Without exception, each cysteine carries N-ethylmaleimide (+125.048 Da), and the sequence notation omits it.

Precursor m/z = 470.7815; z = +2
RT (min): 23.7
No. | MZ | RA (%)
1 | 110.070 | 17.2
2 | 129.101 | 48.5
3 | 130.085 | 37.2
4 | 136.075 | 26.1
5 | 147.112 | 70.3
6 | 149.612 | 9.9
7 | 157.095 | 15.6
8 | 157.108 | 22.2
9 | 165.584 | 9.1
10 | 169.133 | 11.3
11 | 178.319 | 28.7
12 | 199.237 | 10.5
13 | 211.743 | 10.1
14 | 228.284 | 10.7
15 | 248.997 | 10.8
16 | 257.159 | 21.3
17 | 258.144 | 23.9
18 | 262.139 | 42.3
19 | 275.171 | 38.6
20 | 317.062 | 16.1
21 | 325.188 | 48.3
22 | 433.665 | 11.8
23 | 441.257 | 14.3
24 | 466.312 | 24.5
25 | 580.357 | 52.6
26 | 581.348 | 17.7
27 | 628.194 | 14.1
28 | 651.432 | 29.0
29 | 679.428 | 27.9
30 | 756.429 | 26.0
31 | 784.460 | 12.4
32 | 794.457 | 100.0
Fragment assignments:
147.112: y1
262.139: y2
784.460: y7
466.312: b4
580.357: b5
679.428: b6
794.457: b7
129.101: y1-H2O
130.085: y1-NH3
651.432: a6
Sequences that fit:
#1 RPVINVDK | 99%
Formula: C41H73N13O12
Calculated mass: 939.5502 Da
Bond coverage: 5 of 7
Cleavage: one end was not made by the enzyme
Stretches of unproven order: P2-I4

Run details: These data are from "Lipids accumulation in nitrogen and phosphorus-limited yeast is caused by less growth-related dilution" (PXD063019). The study's record names Yarrowia lipolytica and Rhodotorula toruloides. Cryomilled cells lysed in SDS, reduced, NEM-alkylated, methanol-chloroform precipitated, UPS2 spiked, LysC/trypsin digested, medium-pH reverse-phase fractionated into 24 fractions; label-free DDA on nLC-1200 with Orbitrap Fusion Lumos, 90-min gradient. Recorded for this sample: strain: IFO0880; material: cells; method: label-free data-dependent acquisition, Orbitrap Fusion Lumos. Digestion of the proteins employed trypsin. Frag. method: HCD.